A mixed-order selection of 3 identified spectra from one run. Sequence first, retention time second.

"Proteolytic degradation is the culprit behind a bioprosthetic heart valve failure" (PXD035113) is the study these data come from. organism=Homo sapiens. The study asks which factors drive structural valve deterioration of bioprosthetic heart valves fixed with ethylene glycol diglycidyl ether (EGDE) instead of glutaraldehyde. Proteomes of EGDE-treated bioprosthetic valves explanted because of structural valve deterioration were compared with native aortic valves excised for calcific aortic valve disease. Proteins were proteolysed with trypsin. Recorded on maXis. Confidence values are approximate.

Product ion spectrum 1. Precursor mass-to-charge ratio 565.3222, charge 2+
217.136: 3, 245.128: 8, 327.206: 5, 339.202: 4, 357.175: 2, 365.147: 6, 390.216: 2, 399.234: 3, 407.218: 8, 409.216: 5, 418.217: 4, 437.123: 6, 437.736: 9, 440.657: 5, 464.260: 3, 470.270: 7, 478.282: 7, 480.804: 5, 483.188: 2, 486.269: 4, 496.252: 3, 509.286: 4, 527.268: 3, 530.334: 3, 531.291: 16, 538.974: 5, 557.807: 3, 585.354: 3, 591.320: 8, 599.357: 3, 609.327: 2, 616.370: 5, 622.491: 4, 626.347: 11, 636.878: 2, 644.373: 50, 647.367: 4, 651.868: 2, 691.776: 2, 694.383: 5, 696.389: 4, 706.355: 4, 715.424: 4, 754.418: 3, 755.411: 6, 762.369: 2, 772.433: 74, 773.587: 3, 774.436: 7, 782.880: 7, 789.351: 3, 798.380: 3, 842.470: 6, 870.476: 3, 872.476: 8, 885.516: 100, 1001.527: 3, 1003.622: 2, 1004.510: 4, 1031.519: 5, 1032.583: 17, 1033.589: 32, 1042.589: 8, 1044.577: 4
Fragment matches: y7 885.516, y6 772.433, y5 644.373, y8 1032.583, y4 531.291, b2 245.128, y6-17 755.411, b4 486.269, b5 599.357, a2 217.136, y3-18 399.234, y6-18 754.418, internal LNE 357.175
ID: PFLQLNEIR (secure, 99%)
Retention time: 30.5 min

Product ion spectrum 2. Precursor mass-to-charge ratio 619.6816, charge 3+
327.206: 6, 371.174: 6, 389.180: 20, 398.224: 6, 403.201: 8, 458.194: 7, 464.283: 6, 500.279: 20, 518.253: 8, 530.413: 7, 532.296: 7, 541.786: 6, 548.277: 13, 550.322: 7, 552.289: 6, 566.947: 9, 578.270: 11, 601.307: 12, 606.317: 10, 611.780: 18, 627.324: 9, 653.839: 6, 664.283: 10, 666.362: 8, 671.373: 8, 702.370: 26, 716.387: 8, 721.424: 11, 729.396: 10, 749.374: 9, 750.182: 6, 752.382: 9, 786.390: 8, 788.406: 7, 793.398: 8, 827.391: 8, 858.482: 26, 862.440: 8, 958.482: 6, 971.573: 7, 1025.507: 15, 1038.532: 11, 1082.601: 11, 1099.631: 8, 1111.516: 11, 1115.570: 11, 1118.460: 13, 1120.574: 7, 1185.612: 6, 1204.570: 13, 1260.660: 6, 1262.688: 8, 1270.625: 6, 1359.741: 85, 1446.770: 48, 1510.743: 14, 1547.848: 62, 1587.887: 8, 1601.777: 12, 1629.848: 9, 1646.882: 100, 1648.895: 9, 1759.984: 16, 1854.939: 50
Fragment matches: y14 1646.882, y11 1359.741, y13 1547.848, y12 1446.770, y7 858.482, internal PYQ 389.180, y15 1759.984, y9-17 1082.601, y6 721.424, y14-17 1629.848, y10 1262.688, internal PYQIHF 786.390, y11-18^2+ 671.373, y9 1099.631, y9^2+ 550.322, y8 971.573, y3-18 327.206
ID: PIVTSPYQIHFTKTPK (secure, 99%)
Retention time: 27.5 min

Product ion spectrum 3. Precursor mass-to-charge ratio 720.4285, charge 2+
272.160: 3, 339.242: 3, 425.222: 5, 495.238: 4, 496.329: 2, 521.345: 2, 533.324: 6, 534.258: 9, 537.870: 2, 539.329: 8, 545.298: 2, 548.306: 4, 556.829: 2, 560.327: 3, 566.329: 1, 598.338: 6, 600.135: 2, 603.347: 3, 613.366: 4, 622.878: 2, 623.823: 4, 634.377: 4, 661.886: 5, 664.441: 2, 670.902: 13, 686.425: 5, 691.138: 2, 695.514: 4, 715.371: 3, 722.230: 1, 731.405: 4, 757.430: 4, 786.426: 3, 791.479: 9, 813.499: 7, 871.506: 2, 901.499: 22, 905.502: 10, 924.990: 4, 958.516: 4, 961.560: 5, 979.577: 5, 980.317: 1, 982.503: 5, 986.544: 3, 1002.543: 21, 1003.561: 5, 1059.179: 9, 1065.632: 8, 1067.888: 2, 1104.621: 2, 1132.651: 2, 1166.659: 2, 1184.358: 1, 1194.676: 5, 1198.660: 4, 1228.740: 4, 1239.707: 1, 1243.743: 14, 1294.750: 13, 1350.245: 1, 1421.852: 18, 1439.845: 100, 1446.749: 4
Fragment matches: y8 901.499, y9 1002.543, y11 1243.743, y12^2+ 670.902, b10 1065.632, b10^2+ 533.324, y12-18^2+ 661.886, b11 1194.676, y6 731.405, y11-18^2+ 613.366, y5 603.347, internal PLK 339.242, internal TGL 272.160, b5-18 521.345, y10-18^2+ 556.829
ID: VPLKTGLQEVEVK (secure, 99%)
Retention time: 38.1 min